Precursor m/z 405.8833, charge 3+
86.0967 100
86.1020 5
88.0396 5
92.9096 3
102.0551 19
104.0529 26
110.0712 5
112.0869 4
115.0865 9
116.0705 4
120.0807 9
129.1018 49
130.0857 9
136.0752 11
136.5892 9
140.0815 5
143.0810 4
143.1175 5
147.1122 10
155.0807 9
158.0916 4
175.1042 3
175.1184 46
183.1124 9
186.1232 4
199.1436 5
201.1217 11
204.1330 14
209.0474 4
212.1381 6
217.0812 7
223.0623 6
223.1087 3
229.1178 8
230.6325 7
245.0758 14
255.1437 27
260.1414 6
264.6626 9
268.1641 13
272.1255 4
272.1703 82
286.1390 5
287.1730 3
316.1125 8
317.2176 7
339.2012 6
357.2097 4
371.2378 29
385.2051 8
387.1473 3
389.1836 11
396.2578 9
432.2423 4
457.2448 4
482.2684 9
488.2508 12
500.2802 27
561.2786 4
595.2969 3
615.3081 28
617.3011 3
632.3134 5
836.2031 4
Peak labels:
  175.1184 y1
  272.1703 y2
  136.5892 y2++
  371.2378 y3
  186.1232 y3++
  500.2802 y4
  615.3081 y5
  260.1414 b2
  389.1836 b3
  488.2508 b4
  158.0916 y1-NH3
  255.1437 y2-NH3
  482.2684 y4-H2O
  201.1217 int(EV-CO)
  217.0812 int(DE-CO)
  229.1178 int(EV)
  245.0758 int(DE)
  339.2012 int(KEV-H2O)
  357.2097 int(KEV)
  86.0967 imm(L/I)
  88.0396 imm(D)
  102.0551 imm(E)
  104.0529 imm(M)
  112.0869 imm(R-NH3)
Match: MKEVLDEVPR (confidence 98%)
Modifications: none
Chemical formula: C52H90N14O17S
Explained intensity: 63%
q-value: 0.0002
Protein: Pyruvate carboxylase subunit B (pycB, A0A0K2G978)
Organism: Nitrospira moscoviensis
Order not fixed by the main ion series: M1-K2

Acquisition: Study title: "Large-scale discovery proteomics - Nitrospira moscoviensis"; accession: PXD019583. Origin (species): Nitrospira moscoviensis. Proteolysis was carried out with trypsin. What were the spectra measured on? Q Exactive.